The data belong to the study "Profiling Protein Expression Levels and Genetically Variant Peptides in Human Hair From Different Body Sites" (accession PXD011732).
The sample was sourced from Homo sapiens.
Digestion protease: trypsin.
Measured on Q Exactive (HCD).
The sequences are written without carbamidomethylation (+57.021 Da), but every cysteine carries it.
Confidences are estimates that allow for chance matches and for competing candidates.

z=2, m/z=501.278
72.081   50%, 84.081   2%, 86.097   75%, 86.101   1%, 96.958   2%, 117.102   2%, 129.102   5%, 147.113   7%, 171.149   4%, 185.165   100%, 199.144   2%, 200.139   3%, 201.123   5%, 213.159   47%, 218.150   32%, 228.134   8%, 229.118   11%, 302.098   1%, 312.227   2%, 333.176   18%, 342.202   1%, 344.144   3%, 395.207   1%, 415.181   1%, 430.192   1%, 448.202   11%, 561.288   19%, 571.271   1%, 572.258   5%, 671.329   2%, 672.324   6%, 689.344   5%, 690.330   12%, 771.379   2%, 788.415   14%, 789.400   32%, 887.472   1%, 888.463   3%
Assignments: y1 = 147.113, y2 = 218.150, y3 = 333.176, y4 = 448.202, y5 = 561.288, y6 = 690.330, y7 = 789.400, y7^2 = 395.207, y8 = 888.463, b2 = 213.159, b3 = 312.227, y1-H2O = 129.102, y2-H2O = 200.139, y2-NH3 = 201.123, y4-H2O = 430.192, y6-H2O = 672.324, a2 = 185.165, internal VV-CO = 171.149, internal VV = 199.144, internal VQ(+0.98) = 229.118, internal DN(+0.98)A = 302.098, internal VQ(+0.98)I = 342.202, internal IDN(+0.98) = 344.144, internal IDN(+0.98)A = 415.181, immonium V = 72.081, immonium K-NH3 = 84.081, immonium L/I = 86.097
Proposed peptide: LVVQ(+0.98)IDN(+0.98)AK
Est. probability: 0.98
Mods: deamidation on Q4 and deamidation on N7
Theoretical neutral mass: 1000.5441 Da
Matched intensity: 91%
Cleavages seen: 8 of 8
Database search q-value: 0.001
Measured neutral mass: 1000.541 Da